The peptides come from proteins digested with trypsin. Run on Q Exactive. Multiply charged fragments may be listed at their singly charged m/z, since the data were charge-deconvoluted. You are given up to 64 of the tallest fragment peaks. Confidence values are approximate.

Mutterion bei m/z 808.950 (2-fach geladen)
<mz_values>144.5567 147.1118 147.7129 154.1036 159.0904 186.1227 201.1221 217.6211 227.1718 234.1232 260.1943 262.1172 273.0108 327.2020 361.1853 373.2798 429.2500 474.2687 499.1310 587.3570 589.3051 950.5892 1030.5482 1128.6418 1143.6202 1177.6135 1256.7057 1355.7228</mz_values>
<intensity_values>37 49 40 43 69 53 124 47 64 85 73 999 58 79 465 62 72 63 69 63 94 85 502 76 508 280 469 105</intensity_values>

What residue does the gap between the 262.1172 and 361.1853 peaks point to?
A difference of 99.0681 is observed; it matches valine (V), residue mass 99.0684.

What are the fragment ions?
y1 = 147.1118, y2 = 260.1943, y3 = 373.2798, y8 = 1030.5482, y9 = 1143.6202, y10 = 1256.7057, b2 = 262.1172, b3 = 361.1853, b4 = 474.2687, b5 = 587.3570, a2 = 234.1232, internal NVL = 327.2020

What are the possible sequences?
FNVLLTTYEYIIK
Confidence in the match: secure

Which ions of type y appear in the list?
y1, y2, y3, y8, y9 and y10.

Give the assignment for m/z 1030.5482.
That's y8 at m/z 1030.5482, in other words the last 8 residues (TTYEYIIK), charge 1+.

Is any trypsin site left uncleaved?
No missed sites.

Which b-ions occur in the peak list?
b2, b3, b4 and b5.